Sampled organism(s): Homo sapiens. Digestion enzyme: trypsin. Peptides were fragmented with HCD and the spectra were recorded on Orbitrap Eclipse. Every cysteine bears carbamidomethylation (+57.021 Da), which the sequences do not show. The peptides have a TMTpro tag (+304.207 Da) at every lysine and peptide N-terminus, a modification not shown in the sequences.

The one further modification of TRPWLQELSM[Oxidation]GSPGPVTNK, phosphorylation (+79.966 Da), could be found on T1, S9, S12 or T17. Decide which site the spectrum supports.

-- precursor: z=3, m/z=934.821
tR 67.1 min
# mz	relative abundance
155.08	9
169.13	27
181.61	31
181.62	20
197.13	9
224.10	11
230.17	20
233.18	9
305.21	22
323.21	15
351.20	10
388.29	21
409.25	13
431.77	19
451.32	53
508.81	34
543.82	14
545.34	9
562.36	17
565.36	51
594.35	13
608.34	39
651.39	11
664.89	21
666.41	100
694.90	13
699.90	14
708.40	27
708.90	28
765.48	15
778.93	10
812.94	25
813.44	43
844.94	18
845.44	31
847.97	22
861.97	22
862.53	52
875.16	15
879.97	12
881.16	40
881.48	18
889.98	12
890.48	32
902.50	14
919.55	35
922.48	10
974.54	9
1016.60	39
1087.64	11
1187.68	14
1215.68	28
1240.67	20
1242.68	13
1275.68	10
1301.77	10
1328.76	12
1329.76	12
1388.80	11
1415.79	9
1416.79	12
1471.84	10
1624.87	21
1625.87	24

b9++ at 708.40 and b9 at 1415.79 can be explained by S12 but not by S9. Supporting ion data: y3 at 666.41, y5 at 862.53 and y7 at 1016.60. Fit: S12, not T17. Take b7++ at 608.34, b9++ at 708.40 and b7 at 1215.68: this evidence fits S12 and not T1. Position of the modification: S12. Written out: TRPWLQELSM[Oxidation]GS[Phospho]PGPVTNK.

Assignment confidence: 99%
Fragment ions: 666.41 is y3; 451.32 is y1; 862.53 is y5; 565.36 is y2; 608.34 is b7++; 1016.60 is y7; 919.55 is y6; 508.81 is y7++; 845.44 is b12-H3PO4++ iso1; 1215.68 is b7; 708.90 is b9++ iso1; 708.40 is b9++; 169.13 is int(PV-CO); 305.21 is tag ion; 664.89 is b8++; 431.77 is y5++; 844.94 is b12-H3PO4++; 562.36 is b2; 765.48 is y4; 543.82 is b6++; 1187.68 is a7; 1416.79 is b9 iso1; 1329.76 is b8 iso1; 1328.76 is b8; 351.20 is int(PGPV); 1415.79 is b9; 197.13 is int(PV); 545.34 is b2-NH3; 155.08 is int(PG)